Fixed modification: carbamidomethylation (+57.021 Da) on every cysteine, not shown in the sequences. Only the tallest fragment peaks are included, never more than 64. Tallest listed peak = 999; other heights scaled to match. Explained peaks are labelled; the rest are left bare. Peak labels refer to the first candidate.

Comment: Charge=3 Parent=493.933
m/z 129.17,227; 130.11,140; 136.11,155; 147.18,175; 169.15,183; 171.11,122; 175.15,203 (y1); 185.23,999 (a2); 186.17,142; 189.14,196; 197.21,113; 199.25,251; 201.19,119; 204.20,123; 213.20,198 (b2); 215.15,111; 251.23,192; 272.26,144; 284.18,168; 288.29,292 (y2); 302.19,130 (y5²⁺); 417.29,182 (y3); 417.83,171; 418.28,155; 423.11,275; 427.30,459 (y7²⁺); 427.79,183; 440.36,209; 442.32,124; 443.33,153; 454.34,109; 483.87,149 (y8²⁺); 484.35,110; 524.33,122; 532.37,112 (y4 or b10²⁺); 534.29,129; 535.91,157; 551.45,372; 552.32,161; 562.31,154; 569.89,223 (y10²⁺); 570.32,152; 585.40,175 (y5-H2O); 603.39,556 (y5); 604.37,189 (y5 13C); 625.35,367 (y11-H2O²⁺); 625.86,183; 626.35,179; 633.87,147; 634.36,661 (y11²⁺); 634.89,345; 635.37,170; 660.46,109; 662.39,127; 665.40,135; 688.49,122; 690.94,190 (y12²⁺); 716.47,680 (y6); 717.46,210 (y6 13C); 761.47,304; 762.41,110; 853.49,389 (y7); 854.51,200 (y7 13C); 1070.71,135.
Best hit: VIEGDIHLADELR (very strong)
Explained intensity: 47%
Bonds covered: 10 of 12
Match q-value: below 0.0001

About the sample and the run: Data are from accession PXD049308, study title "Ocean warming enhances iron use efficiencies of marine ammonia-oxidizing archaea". The sample analysed here came from Nitrosopumilus maritimus SCM1. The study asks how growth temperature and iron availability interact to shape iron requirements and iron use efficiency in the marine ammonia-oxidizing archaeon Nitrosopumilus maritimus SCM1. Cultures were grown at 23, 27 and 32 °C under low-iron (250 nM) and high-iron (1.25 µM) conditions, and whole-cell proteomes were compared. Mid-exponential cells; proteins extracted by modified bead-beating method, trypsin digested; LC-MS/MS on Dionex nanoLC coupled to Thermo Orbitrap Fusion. Sample conditions: strain: SCM1; material: whole cells; medium: trace metal clean medium with 1 mM ammonia. Proteins were subjected to digestion with trypsin. These spectra were measured on Orbitrap Fusion. MS2 resolution: low (0.5 m/z tolerance).